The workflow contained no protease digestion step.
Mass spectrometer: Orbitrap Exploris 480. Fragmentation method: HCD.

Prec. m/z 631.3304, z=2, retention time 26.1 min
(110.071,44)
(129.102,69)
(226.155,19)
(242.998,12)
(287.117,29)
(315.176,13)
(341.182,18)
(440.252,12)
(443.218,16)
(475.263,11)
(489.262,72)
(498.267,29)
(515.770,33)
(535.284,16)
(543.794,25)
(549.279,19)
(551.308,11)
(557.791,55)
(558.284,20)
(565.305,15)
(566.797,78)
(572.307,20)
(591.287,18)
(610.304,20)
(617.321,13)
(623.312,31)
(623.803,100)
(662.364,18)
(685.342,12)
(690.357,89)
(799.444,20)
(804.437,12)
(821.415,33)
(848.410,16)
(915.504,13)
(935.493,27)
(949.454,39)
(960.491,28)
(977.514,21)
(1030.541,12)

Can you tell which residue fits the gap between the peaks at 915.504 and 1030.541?
The spacing of 115.037 matches aspartate (D), whose residue mass is 115.027.

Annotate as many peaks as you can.
572.307 = y5+, 591.287 = b5+, 690.357 = b6+ +V, 915.504 = b8+ +PK, 1030.541 = b9+ +D, 515.770 = b9++, 565.305 = b10++ +V, 662.364 = a6+

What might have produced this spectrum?
YRGDVVPKDVN
Probability: 99%
Could also be: -
Another precursor seems to contribute: SARTYLERHM, 2+, precursor 632.32. Ions: 287.117 = y2+, 315.176 = b3+, 443.218 = y3+, 685.342 = y5+, 821.415 = b7+, 848.410 = y6+, 949.454 = y7+, 977.514 = b8+